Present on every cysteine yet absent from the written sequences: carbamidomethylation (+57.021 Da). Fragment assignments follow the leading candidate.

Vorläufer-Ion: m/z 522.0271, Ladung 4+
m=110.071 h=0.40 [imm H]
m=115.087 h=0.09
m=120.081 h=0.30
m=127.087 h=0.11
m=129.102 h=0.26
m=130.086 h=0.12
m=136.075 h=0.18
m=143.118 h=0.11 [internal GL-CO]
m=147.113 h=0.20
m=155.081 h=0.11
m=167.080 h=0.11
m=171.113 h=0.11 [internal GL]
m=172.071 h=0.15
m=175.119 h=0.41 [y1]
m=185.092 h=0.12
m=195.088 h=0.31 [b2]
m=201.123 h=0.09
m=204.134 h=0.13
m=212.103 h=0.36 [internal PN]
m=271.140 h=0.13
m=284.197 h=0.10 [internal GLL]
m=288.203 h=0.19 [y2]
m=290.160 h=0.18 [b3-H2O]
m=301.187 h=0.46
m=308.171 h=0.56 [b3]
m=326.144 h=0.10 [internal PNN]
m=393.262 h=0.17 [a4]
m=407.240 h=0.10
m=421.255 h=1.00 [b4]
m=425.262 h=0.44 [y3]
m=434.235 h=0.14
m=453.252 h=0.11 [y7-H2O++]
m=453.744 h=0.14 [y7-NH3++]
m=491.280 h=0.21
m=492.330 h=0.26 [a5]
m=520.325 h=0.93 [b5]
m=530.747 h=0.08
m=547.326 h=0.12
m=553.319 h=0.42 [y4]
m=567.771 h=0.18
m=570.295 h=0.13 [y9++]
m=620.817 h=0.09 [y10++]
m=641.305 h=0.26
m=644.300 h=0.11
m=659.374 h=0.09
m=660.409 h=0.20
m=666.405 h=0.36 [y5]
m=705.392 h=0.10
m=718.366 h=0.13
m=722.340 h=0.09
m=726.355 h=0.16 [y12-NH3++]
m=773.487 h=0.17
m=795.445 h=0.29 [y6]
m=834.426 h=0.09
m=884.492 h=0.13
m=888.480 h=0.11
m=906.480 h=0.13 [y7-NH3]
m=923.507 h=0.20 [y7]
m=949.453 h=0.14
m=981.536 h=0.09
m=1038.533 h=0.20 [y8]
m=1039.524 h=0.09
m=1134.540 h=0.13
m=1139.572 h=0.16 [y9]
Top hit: HGLLVPNNTTDQELQHIR
Confidence in the match: 0.99
Next best: -
Mods: none; Calculated monoisotopic mass: 2084.0763 Da; Precursor mass error: +1.4 ppm; Matched intensity: 60%; Bond coverage: 14 of 17; Protein match: Eukaryotic translation initiation factor 6 (Eif6, O55135); Residues: 68-85; Observed mass: 2084.079 Da; Residues whose order the peaks leave open: H1-G2, P6-N8

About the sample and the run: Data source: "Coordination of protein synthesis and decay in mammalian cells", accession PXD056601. Material from Mus musculus was analysed. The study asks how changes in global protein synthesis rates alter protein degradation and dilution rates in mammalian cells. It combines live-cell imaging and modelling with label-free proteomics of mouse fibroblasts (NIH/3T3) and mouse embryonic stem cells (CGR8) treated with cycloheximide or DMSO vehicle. The peptides result from digestion with trypsin. The spectra come from Orbitrap Exploris 480, and fragmentation was by HCD.